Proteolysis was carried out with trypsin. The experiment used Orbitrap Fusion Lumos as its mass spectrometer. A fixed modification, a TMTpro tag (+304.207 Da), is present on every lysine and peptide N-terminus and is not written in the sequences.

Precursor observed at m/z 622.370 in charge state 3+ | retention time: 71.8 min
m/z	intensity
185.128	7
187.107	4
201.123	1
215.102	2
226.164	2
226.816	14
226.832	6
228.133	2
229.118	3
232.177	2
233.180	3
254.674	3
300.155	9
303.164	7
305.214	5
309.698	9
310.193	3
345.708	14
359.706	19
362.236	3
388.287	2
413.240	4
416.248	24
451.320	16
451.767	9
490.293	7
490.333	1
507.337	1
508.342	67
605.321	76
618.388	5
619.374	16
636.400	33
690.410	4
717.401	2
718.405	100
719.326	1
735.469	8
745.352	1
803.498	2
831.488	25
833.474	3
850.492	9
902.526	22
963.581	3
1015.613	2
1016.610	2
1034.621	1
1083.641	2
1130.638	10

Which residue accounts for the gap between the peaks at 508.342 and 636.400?
Measured gap 128.058 versus residue mass 128.059: a match to glutamine (Q).

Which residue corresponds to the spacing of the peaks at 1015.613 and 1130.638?
A difference of 115.025 is observed; it matches aspartate (D), residue mass 115.027.

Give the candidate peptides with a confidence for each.
GQDIIALDVQGK
Match probability: 0.99

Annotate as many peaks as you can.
{"int. IA": 185.128, "int. DV-CO": 187.107, "int. DI-CO": 201.123, "int. DV": 215.102, "y1++": 226.164, "int. VQ": 228.133, "int. DI": 229.118, "y2++": 254.674, "int. ALD": 300.155, "whole tag": 305.214, "y3-NH3++": 310.193, "b1+": 362.236, "int. DIIA": 413.240, "y1+": 451.320, "b2+": 490.293, "y2-H2O+": 490.333, "y2+": 508.342, "b3+": 605.321, "y3-H2O+": 618.388, "y3-NH3+": 619.374, "y3+": 636.400, "a4+": 690.410, "b4+": 718.405, "y4+": 735.469, "a5+": 803.498, "b5+": 831.488, "y5-NH3+": 833.474, "y5+": 850.492, "b6+": 902.526, "y6+": 963.581, "b7+": 1015.613, "y7-H2O+": 1016.610, "y7+": 1034.621, "b8+": 1130.638}

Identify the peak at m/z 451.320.
m/z 451.320: y1+, the last residue (K), charge 1+.

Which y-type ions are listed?
y1, y2, y3, y4, y5, y6 and y7.

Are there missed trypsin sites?
Count: 0.

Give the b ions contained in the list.
b1, b2, b3, b4, b5, b6, b7 and b8.